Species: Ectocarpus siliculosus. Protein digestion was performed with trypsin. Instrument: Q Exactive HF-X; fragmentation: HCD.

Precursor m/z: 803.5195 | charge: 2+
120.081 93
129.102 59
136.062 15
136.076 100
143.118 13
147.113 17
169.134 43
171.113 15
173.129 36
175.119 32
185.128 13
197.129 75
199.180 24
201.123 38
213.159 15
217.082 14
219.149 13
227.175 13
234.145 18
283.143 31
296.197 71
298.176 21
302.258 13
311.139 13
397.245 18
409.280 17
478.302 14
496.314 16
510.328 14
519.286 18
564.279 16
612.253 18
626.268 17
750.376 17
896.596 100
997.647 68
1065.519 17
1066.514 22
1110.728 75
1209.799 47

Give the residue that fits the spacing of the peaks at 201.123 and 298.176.
A difference of 97.053 is observed; it matches proline (P), residue mass 97.053.

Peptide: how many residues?
The peptide is 15 residues long.

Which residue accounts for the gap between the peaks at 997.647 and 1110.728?
The residue matching the gap of 113.081 is leucine or isoleucine (L/I), residue mass 113.084.

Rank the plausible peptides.
SLPVVITPVVLSLIR (99%)

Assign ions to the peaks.
y1 at 175.119, y8 at 896.596, y9 at 997.647, y10 at 1110.728, y11 at 1209.799, b2 at 201.123, b3 at 298.176, b4 at 397.245, b5 at 496.314, b5-H2O at 478.302, a2 at 173.129, internal PVV at 296.197, internal LPVV at 409.280, internal PVVIT at 510.328

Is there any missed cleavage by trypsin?
Missed sites: 0.

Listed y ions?
y1, y8, y9, y10 and y11.